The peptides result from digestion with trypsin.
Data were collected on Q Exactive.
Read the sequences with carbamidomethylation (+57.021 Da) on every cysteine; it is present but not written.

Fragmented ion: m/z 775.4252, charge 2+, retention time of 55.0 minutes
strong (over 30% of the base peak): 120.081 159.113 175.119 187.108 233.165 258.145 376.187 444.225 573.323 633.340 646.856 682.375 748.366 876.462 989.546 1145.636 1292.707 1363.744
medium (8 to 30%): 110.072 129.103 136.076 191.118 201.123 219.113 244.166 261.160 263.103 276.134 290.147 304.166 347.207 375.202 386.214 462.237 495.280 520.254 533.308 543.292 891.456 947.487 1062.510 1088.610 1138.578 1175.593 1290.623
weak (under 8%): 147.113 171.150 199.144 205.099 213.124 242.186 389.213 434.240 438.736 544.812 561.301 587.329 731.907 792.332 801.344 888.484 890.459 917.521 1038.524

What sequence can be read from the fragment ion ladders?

The precursor has m/z 775.4252 and charge 2+, which gives a neutral mass of 1548.836 Da.

The y series is read from the C-terminus and starts from water plus a proton (19.018):
y1 175.119: +156.101 = R
y2 290.147: +115.028 = D
y3 389.213: +99.066 = V
y4 520.254: +131.041 = M
y5 633.340: +113.086 = L/I
y6 748.366: +115.026 = D
y7 876.462: +128.096 = K
y8 989.546: +113.084 = L/I
y9 1088.610: +99.064 = V
y10 1145.636: +57.026 = G
y11 1292.707: +147.071 = F
y12 1363.744: +71.037 = A
Delta (MH+ - last y): 186.10 = possibly W, or S + V

The b series is read from the N-terminus and starts from a proton (1.007):
b2 187.108: +186.101 = possibly S + V
b3 258.145: +71.037 = A
b5 462.237: +204.092 = possibly F + G
b6 561.301: +99.064 = V

Result: (186.101 Da)AFGVLKDLMVDR, incomplete where a mass is shown. Each L may be isoleucine.

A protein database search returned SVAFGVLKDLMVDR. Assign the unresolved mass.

- SV: calculated 186.100, observed 186.101
Total: 1548.833 Da calculated, 1548.836 Da from the precursor.

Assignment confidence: 0.99
Interpreted peaks:
989.546 y8
1145.636 y10
187.108 b2
258.145 b3
159.113 a2
876.462 y7
175.119 y1
682.375 y12++
748.366 y6
646.856 y11++
633.340 y5
120.081 imm(F)
444.225 b5-H2O
1292.707 y11
1363.744 y12
573.323 y10++
1088.610 y9
276.134 internal-AFG
191.118 internal-AF-CO
375.202 internal-VAFG
520.254 y4
304.166 internal-FGV
543.292 b6-H2O
462.237 b5
219.113 internal-AF
290.147 y2
495.280 y8++
533.308 a6
389.213 y3
242.186 internal-LK
205.099 internal-FG
544.812 y9++
438.736 y7++
434.240 a5
561.301 b6
731.907 y13++
Apparently also in the isolation window: IFDLDGDGPYTLPK/2 at m/z 775.89, with y1 147.113, y2 244.166, b2 261.160, b3 376.187, y8 890.459, y9 947.487, y10 1062.510, y11 1175.593, y12 1290.623